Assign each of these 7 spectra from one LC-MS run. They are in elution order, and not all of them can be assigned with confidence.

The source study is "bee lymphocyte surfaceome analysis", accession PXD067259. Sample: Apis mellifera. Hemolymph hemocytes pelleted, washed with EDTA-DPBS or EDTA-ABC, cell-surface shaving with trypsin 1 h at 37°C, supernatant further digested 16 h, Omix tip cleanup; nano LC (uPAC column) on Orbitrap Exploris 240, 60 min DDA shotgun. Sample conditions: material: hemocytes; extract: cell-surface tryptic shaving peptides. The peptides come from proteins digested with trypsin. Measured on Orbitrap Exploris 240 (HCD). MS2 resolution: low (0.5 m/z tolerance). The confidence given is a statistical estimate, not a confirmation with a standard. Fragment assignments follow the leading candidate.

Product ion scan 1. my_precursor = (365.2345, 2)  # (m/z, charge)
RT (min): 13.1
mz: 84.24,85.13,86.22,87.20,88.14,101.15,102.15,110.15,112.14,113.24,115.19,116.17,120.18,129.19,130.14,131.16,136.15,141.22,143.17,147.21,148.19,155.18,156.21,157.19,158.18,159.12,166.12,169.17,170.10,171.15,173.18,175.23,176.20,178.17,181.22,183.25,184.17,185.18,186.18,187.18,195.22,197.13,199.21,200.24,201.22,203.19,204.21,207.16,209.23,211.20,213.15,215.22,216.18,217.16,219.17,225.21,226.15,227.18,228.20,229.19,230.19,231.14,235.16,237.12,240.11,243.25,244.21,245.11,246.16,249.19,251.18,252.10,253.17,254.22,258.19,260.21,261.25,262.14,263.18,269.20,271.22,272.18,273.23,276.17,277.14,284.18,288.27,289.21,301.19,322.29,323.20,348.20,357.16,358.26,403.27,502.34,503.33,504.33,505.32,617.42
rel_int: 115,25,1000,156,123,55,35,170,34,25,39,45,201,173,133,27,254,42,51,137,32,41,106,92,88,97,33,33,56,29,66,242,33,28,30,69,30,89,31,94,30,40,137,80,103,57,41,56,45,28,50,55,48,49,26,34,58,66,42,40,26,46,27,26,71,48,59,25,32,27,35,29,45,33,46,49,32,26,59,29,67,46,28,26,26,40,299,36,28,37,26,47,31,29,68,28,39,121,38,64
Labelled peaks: nothing assigned
Putative peptide: unassigned

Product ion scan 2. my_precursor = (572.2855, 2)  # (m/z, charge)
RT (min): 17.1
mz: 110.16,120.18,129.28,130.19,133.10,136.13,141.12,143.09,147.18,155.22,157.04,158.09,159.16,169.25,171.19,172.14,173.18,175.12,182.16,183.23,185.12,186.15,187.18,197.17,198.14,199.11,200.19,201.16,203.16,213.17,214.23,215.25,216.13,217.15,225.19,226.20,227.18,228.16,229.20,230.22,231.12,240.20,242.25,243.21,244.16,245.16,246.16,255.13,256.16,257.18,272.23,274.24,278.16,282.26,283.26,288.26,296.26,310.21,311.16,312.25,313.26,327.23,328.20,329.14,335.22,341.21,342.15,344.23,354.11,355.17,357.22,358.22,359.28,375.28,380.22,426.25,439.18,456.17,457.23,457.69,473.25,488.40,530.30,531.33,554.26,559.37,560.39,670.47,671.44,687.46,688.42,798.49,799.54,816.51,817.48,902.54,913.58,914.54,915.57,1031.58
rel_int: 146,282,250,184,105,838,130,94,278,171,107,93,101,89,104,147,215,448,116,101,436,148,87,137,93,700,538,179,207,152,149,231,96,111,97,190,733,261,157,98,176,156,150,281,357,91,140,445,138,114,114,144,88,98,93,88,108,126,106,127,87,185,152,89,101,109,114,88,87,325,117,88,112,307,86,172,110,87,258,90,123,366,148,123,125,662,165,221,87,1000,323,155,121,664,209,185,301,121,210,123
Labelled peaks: y1 +R 175.12, y2 +V 274.24, y3 +T 375.28, y4 +L 488.40, y5 +A 559.37, y6 +Q 687.46, y7 +E 816.51, y8 +P 913.58, b2 +DD 231.12, b3 +P 328.20, b4 +E 457.23, y6-NH3 670.47, y7-H2O 798.49, b2-H2O 213.17, b3-H2O 310.21, b4-H2O 439.18, a2 203.16, y5 iso1 560.39, y6-NH3 iso1 671.44, y6 iso1 688.42, y7 iso1 817.48, y8 iso1 914.54
Putative peptide: DDPEQALTVR
ID confidence: 99%
Lower-ranked matches: -
Chemical formula: C47H78N14O19
Theoretical neutral mass: 1142.5568 Da
Mass error: -0.3 ppm
Matched intensity: 32%
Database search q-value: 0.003
Species: Apis mellifera

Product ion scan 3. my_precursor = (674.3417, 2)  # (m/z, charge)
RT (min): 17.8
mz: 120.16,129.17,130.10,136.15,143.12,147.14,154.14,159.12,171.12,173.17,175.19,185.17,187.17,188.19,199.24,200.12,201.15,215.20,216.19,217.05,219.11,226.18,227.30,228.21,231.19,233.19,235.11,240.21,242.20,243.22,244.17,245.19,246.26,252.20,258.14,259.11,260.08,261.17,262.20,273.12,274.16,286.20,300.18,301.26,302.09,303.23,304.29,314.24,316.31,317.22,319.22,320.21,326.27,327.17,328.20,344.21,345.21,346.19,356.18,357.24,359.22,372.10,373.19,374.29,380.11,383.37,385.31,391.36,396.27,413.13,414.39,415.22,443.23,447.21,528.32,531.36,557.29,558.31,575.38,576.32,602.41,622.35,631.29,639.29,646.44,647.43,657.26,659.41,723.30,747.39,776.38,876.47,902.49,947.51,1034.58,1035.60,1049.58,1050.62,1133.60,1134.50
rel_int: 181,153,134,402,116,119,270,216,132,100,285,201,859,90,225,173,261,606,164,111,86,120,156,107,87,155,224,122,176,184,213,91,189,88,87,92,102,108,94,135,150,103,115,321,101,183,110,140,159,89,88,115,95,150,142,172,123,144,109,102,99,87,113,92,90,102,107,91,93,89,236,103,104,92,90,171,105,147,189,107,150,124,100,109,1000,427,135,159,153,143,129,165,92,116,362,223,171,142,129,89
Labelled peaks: y1 +R 175.19, y4 +ELN 531.36, y6 +SE 747.39, y7 +E 876.47, y8 +A 947.51, y9 +S 1034.58, y10 +V 1133.60, b2 +TL 215.20, b3 +V 314.24, b4-H2O 383.37, a2 187.17, a3 286.20, y9 iso1 1035.60, y10 iso1 1134.50
Putative peptide: TLVSAESEELNR
ID confidence: 95%
Lower-ranked matches: -
Chemical formula: C55H94N16O23
Theoretical neutral mass: 1346.6678 Da
Mass error: +0.8 ppm
Matched intensity: 21%
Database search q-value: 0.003
Species: Apis mellifera

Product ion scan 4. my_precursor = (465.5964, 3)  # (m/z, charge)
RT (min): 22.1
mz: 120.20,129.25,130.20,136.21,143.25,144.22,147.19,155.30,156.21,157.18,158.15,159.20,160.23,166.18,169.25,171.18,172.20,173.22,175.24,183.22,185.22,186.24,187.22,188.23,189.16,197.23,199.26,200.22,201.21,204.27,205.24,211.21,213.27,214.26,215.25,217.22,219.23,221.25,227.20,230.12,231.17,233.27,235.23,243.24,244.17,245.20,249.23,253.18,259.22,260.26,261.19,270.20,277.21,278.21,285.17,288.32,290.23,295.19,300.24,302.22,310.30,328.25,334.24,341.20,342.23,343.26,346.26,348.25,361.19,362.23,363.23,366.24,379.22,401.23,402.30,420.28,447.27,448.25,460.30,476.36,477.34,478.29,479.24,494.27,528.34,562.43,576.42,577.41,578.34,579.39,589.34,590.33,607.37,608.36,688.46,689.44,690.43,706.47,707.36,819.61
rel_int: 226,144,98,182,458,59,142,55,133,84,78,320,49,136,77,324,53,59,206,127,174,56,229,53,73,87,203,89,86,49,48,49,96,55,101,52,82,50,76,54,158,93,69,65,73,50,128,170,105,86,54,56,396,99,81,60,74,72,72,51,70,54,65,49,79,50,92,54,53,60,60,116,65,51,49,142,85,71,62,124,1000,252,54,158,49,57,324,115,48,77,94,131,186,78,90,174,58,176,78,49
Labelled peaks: nothing assigned
Putative peptide: not identified

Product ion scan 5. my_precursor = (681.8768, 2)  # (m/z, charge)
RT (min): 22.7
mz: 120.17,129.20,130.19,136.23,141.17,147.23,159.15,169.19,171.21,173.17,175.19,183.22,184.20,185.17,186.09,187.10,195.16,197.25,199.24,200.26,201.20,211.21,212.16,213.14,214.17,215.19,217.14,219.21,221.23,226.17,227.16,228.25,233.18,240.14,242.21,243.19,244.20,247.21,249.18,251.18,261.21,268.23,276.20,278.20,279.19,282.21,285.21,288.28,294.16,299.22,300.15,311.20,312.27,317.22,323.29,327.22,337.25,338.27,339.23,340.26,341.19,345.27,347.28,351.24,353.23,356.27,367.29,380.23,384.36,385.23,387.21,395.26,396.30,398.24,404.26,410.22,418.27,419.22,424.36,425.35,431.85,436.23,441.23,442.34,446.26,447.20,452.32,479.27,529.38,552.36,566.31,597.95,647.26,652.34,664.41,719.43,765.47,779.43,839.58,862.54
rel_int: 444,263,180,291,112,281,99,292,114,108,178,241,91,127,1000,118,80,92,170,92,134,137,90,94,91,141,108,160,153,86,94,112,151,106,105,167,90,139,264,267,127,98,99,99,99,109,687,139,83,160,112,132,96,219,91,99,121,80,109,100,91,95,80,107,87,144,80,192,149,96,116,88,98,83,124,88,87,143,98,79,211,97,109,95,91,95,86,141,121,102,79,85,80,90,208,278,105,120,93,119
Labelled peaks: nothing assigned
Putative peptide: no confident match

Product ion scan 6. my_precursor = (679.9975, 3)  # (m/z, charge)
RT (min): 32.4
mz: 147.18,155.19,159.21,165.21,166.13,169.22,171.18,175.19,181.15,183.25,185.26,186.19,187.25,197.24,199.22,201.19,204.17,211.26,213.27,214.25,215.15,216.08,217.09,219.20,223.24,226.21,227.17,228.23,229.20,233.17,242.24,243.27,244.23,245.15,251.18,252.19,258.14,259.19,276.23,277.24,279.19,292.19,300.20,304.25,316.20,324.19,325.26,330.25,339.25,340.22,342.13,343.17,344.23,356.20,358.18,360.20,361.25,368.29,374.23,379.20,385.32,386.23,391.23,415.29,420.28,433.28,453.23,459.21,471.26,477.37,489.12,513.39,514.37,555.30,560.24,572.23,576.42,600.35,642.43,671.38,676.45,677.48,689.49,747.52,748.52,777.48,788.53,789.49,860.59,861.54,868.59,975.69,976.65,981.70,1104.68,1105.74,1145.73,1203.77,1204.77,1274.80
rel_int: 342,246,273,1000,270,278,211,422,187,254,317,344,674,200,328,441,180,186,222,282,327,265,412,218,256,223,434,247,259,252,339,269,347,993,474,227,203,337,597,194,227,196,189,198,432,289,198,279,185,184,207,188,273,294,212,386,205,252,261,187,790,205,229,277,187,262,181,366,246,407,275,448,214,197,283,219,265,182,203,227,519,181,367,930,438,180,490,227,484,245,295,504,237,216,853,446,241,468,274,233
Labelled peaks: y1 +R 175.19, y3 +PI 385.32, y4 +K 513.39, y5 +Y 676.45, y6 +A 747.52, y7 +I 860.59, y8 +D 975.69, y9 +E 1104.68, y10 +V 1203.77, y11 +A 1274.80, b2 +FQ 276.23, b3 +D 391.23, y3-NH3 368.29, b2-H2O 258.14, b2-NH3 259.19, b3-NH3 or y6++ 374.23, y3 iso1 386.23, y5 iso1 677.48, y6 iso1 748.52, y7 iso1 861.54, y8 iso1 976.65, y9 iso1 1105.74, y10 iso1 1204.77
Putative peptide: FQDEDEAVEDIAYKPIR
ID confidence: 99%
Lower-ranked matches: -
Chemical formula: C90H136N22O32
Theoretical neutral mass: 2036.9691 Da
Mass error: +0.8 ppm
Matched intensity: 30%
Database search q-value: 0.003
Species: Apis mellifera

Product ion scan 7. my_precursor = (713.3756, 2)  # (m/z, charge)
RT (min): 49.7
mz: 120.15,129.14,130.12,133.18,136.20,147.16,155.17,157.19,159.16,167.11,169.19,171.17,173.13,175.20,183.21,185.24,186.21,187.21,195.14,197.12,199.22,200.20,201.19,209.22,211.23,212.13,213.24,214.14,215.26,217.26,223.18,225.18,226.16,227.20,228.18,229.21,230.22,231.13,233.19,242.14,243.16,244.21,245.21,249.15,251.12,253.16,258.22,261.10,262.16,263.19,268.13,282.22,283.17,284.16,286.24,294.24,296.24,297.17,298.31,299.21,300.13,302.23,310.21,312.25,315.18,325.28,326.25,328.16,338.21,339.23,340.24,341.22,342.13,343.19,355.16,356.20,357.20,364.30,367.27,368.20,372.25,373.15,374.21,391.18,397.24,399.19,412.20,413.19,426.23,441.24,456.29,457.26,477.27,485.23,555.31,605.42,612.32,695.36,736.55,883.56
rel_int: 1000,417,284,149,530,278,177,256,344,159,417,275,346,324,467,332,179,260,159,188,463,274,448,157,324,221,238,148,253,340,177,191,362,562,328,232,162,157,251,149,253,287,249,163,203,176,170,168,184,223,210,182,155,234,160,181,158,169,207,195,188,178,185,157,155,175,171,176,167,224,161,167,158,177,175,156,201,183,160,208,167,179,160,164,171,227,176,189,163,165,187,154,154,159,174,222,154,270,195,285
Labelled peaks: nothing assigned
Putative peptide: unassigned